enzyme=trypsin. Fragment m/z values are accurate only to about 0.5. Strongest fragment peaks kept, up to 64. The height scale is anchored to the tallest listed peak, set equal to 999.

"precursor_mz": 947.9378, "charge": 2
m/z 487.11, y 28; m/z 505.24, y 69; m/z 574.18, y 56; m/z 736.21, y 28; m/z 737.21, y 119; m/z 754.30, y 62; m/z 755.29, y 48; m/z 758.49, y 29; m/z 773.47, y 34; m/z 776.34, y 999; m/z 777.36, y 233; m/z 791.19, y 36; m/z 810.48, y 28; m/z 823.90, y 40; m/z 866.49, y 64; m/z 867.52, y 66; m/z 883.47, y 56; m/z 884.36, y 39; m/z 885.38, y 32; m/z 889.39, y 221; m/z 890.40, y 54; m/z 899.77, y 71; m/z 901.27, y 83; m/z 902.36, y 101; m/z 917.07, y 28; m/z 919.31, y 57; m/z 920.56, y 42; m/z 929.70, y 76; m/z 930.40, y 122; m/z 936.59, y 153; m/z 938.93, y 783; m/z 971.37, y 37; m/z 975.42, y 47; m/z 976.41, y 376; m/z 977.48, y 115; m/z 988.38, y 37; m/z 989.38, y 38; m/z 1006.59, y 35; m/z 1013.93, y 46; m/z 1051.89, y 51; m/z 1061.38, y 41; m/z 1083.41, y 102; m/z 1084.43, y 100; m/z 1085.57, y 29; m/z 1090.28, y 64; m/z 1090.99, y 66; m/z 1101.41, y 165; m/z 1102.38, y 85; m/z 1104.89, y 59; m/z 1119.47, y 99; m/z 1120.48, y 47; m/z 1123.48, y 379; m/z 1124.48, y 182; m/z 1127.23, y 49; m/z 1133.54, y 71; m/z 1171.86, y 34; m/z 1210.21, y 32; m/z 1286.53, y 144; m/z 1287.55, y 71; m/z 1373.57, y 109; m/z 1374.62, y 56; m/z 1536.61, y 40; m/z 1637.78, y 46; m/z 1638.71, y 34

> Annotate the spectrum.
505.24 (b4-NH3), 754.30 (b6-H2O), 776.34 (y7), 777.36 (y7 13C), 889.39 (y8), 890.40 (y8 13C), 901.27 (b7-H2O), 902.36 (b7-NH3), 919.31 (b7), 938.93 (parent-H2O^2+), 976.41 (y9), 977.48 (y9 13C), 988.38 (b8-H2O), 989.38 (b8-NH3), 1101.41 (b9-H2O), 1119.47 (b9), 1120.48 (b9 13C), 1123.48 (y10), 1124.48 (y10 13C), 1286.53 (y11), 1287.55 (y11 13C), 1373.57 (y12), 1374.62 (y12 13C), 1536.61 (y13), 1637.78 (y14), 1638.71 (y14 13C)

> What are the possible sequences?
QETYSYFSLPFC(cam)AGPK
Confidence: 0.99

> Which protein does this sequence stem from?
DUF4371 domain-containing protein (A0A8W8MSG2), residues 45 to 60 (shared; other genes: 2).

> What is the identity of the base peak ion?
The annotation at m/z 776.34 is y7, which stands for the last 7 residues (PFCAGPK), charge 1+.